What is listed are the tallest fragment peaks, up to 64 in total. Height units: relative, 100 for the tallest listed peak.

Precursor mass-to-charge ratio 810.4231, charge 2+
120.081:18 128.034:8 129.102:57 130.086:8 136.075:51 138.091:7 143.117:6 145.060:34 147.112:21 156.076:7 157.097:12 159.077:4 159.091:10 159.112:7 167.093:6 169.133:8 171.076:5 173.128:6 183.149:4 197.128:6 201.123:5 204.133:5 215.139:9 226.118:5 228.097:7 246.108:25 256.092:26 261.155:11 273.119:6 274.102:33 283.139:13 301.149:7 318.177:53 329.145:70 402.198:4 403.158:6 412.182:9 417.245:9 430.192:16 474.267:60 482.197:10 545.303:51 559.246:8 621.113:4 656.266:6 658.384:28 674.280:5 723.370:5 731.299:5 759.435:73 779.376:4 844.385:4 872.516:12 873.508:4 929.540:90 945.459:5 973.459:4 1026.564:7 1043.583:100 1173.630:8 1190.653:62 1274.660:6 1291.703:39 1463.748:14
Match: GVD(cam)TFNGLTLAGVGNK 0.90
Mods: carbamidomethylation on D3
Elemental formula: C70H114N20O24
Precursor error: +0.1 ppm
Explained intensity: 80%
Bonds covered: 14 of 15
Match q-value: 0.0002
Observed mass: 1618.832 Da
Residues the ladder does not order: G1-V2
Annotated peaks:
147.112 → y1
261.155 → y2
318.177 → y3
417.245 → y4
474.267 → y5
545.303 → y6
658.384 → y7
759.435 → y8
872.516 → y9
929.540 → y10
1043.583 → y11
1190.653 → y12
1291.703 → y13
1463.748 → y14
157.097 → b2
329.145 → b3
430.192 → b4
130.086 → y1-17
1026.564 → y11-17
1173.630 → y12-17
1274.660 → y13-17
723.370 → y14-18^2
412.182 → b4-18
559.246 → b5-18
674.280 → b6-17
731.299 → b7-17
844.385 → b8-17
129.102 → a2
301.149 → a3
402.198 → a4
197.128 → internal LT-18
215.139 → internal LT
246.108 → internal D(cam)T-28
256.092 → internal D(cam)T-18
274.102 → internal D(cam)T
120.081 → immonium F

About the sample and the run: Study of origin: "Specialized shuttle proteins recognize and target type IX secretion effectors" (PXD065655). The origin of the sample is Flavobacterium johnsoniae. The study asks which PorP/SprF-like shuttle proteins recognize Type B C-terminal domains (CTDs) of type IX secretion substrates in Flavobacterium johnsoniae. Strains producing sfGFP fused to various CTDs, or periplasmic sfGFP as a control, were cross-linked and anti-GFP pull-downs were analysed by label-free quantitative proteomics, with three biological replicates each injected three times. Sample details: strain: CJ1827 (streptomycin-resistant derivative of ATCC 17061); material: cell lysate; medium: Casitone Yeast Extract (CYE); extract: anti-GFP co-immunoprecipitation after DSSO cross-linking. The protein sample was treated with trypsin for digestion. Source instrument: Q Exactive Plus. Multiply charged fragments may be listed at their singly charged m/z, since the data were charge-deconvoluted.